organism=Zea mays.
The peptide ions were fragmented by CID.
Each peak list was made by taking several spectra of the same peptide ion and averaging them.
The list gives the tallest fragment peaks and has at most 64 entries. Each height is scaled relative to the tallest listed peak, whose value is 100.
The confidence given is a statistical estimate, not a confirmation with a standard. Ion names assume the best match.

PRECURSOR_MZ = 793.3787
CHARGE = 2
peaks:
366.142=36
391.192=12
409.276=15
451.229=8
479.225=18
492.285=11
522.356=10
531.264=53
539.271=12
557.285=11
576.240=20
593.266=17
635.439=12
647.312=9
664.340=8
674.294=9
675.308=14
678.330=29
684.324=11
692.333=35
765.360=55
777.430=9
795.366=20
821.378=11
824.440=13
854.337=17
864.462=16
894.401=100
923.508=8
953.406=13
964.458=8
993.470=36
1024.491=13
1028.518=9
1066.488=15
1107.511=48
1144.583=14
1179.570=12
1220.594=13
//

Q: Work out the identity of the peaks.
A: {"y4": 531.264, "y5": 678.330, "y6": 765.360, "y7": 894.401, "y8": 993.470, "y9": 1107.511, "y10": 1220.594, "b3": 366.142, "b4": 479.225, "b5": 593.266, "b6": 692.333, "b7": 821.378, "b5-NH3": 576.240, "b6-NH3": 675.308, "a4": 451.229, "a6": 664.340, "internal YLN": 391.192}

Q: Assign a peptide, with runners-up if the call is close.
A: AMYLNVESFPC(cam)VR
Confidence in the match: 0.99

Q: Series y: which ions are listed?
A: y4, y5, y6, y7, y8, y9 and y10.

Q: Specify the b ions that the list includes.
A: b3, b4, b5, b6 and b7.